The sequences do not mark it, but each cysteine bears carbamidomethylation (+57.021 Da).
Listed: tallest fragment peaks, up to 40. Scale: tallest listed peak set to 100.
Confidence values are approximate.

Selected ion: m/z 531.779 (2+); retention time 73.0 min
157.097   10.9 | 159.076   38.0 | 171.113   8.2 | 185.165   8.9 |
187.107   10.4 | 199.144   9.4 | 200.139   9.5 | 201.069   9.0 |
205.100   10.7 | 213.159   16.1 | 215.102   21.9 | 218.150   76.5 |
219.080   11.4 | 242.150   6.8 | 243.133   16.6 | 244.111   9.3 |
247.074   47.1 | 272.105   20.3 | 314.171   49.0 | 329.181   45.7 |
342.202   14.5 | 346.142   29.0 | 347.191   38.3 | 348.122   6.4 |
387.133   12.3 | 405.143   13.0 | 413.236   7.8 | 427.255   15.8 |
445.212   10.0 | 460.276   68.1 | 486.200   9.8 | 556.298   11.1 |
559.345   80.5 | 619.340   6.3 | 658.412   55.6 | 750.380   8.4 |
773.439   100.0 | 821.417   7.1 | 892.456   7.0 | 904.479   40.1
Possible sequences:
1. GTMDVVLEAK	99%
Mods: none; Molecular formula: C45H79N11O16S; Monoisotopic mass: 1061.5427 Da; Explained intensity: 90%; Bond coverage: 7 of 9; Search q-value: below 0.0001; From protein: TRAP transporter solute receptor, TAXI family (SPO2187, Q5LRE3); Residues: 164-173; Protein's organism: Ruegeria pomeroyi; Precursor neutral mass: 1061.543 Da; Order taken from the database: G1-T2, A9-K10
Annotated peaks:
ion	m/z
y2	218.150
y3	347.191
y4	460.276
y5	559.345
y6	658.412
y7	773.439
y8	904.479
b2	159.076
b4	405.143
y2-H2O	200.139
y3-H2O	329.181
b3-H2O	272.105
b4-H2O	387.133
b5-H2O	486.200
internal VL-CO	185.165
internal DV-CO	187.107
internal VV	199.144
internal VL	213.159
internal DV	215.102
internal MD-CO	219.080
internal LE	243.133
internal MD	247.074
internal DVV	314.171
internal VLE	342.202
internal MDV	346.142
internal TMD	348.122
internal VLEA	413.236
internal DVVL	427.255
internal MDVV	445.212

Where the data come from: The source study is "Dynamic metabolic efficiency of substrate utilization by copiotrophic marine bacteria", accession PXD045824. The study's record names Alteromonas macleodii and Ruegeria pomeroyi DSS-3. The sample was digested using trypsin. Spectrometer: Orbitrap Fusion.